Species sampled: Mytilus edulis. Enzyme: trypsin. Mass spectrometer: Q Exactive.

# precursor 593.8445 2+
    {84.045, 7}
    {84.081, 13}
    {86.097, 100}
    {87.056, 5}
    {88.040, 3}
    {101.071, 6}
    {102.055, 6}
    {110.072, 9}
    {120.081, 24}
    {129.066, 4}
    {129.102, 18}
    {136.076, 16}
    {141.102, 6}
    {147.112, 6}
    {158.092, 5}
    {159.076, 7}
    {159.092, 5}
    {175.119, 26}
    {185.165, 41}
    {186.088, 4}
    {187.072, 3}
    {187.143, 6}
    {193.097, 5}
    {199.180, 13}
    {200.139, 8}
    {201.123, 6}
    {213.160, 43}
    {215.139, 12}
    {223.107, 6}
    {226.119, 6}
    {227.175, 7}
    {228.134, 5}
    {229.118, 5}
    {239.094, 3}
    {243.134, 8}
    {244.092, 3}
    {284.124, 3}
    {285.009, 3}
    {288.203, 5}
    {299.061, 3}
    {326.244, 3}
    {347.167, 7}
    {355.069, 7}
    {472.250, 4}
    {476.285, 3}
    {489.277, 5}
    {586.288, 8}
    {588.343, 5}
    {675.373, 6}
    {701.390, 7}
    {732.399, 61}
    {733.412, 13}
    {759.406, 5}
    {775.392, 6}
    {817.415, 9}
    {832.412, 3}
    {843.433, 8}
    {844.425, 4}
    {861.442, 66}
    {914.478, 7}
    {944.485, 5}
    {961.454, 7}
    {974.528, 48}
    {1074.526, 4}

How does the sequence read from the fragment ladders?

In neutral form, the 2+ precursor at m/z 593.8445 has a mass of 1185.674 Da.

y series, C-terminal end first, starting from the mass of water plus a proton (19.018):
y1 175.119: +156.101 = R
y2 288.203: +113.084 = L/I
y4 489.277: +201.074 = tentatively N + S, order unknown
y5 588.343: +99.066 = V
y6 675.373: +87.030 = S
y7 732.399: +57.026 = G
y8 861.442: +129.043 = E
y9 974.528: +113.086 = L/I
MH+ exceeds the last y ion by 212.15, corresponding to tentatively L/I + V, order unknown

b series, N-terminal end first, starting from the mass of a proton (1.007):
b2 213.160: +212.153 = tentatively L/I + V, order unknown
b3 326.244: +113.084 = L/I

These steps get as far as [212.153]LEGSV[201.074]LR, leaving the gaps open. Each L may be isoleucine.

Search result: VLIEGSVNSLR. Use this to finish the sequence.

- VL: calculated 212.152, observed 212.153
- NS: calculated 201.075, observed 201.074
Total: 1185.672 Da calculated, 1185.674 Da from the precursor.

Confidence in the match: near certain, 99%
Assigned peaks:
- 86.097: imm(L/I)
- 861.442: y8
- 732.399: y7
- 974.528: y9
- 213.160: b2
- 185.165: a2
- 175.119: y1
- 199.180: internal-LI-CO
- 215.139: internal-IE-CO
- 243.134: internal-IE
- 843.433: y8-H2O
- 84.045: imm(E-H2O)
- 227.175: internal-LI
- 159.076: internal-EG-CO
- 675.373: y6
- 102.055: imm(E)
- 201.123: internal-SL
- 489.277: y4
- 158.092: y1-NH3
- 588.343: y5
- 87.056: imm(N)
- 288.203: y2
- 472.250: y4-NH3
- 326.244: b3
- 187.072: internal-EG